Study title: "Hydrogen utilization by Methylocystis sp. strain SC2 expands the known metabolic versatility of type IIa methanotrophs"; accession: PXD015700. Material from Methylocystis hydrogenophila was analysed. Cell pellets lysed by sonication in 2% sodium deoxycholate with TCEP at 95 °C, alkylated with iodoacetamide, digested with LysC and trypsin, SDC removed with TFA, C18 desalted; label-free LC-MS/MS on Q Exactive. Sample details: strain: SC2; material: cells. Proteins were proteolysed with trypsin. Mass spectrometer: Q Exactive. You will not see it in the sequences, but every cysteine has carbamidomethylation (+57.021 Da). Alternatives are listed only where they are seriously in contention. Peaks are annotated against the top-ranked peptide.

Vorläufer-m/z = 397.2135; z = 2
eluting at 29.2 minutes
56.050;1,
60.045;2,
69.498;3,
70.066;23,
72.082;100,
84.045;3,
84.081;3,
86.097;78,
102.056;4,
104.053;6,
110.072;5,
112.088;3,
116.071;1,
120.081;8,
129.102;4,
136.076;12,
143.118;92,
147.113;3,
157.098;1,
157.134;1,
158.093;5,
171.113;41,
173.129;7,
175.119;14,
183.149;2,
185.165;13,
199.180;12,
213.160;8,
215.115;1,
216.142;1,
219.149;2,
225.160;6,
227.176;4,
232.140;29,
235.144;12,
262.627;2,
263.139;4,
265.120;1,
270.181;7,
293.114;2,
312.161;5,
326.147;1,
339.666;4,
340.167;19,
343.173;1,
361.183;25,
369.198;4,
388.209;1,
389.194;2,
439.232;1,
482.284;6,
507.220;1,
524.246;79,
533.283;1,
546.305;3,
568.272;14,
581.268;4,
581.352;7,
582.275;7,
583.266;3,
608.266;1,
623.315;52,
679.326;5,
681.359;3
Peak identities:
72.082,imm(V)
143.118,a2
524.246,y4
86.097,imm(L/I)
623.315,y5
171.113,b2
232.140,y2
361.183,y3
175.119,y1
185.165,internal LV-CO
136.076,imm(Y)
235.144,internal VY-CO
213.160,internal LV
270.181,b3
312.161,y5++
158.093,y1-NH3
263.139,internal VY
102.056,imm(E)
84.045,imm(E-H2O)
112.088,imm(R-NH3)
293.114,internal YE
262.627,y4++
343.173,y3-H2O
215.115,y2-NH3
265.120,internal YE-CO
507.220,y4-NH3
388.209,prec-H2O++
Best candidate: GLVYEGR (prob. 0.98)
Mods: none | Theoretical neutral mass: 792.4130 Da | Explained intensity: 77% | Bond coverage: 5 of 6 | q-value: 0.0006 | Measured neutral mass: 792.412 Da